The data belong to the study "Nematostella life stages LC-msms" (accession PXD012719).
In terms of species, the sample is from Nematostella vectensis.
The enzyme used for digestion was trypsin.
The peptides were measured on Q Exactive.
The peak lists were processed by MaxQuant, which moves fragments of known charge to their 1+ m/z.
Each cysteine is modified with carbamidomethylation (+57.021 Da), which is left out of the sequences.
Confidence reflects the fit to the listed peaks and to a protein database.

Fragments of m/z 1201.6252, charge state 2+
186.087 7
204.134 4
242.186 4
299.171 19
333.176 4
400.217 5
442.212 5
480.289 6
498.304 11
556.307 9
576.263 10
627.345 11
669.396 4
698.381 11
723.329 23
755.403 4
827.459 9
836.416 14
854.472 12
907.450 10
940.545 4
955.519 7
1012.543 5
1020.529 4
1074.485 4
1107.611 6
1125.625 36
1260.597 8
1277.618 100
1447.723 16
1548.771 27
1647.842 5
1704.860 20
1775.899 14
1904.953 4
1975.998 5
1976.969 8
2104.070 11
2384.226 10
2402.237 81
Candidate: NALKAEAGVTGIPCLAIFNEEGK (confidence 99%)
Chemical formula: C105H172N28O34S
Error: +2.0 ppm
Share of listed intensity explained: 90%
Cleavages seen: 17 of 22
Source protein: Thioredoxin domain-containing protein (NEMVEDRAFT_v1g246117, A7SM08)
Residues: 109-131
Organism: Nematostella vectensis
Measured neutral mass: 2401.236 Da
What each peak is:
186.087 7 b2+
204.134 4 y2+
242.186 4 internal-LK
299.171 19 b3+
333.176 4 y3+
400.217 5 internal-KAEA
442.212 5 internal-PCLA
480.289 6 b5-H2O+
498.304 11 b5+
556.307 9 ?
576.263 10 y5+
627.345 11 b6+
669.396 4 ?
698.381 11 b7+
723.329 23 y6+
755.403 4 b8+
827.459 9 ?
836.416 14 y7+
854.472 12 b9+
907.450 10 y8+
940.545 4 ?
955.519 7 b10+
1012.543 5 b11+
1020.529 4 y9+
1074.485 4 ?
1107.611 6 b12-H2O+
1125.625 36 b12+
1260.597 8 y11-NH3+
1277.618 100 y11+
1447.723 16 y13+
1548.771 27 y14+
1647.842 5 y15+
1704.860 20 y16+
1775.899 14 y17+
1904.953 4 y18+
1975.998 5 ?
1976.969 8 ?
2104.070 11 y20+
2384.226 10 ?
2402.237 81 parent+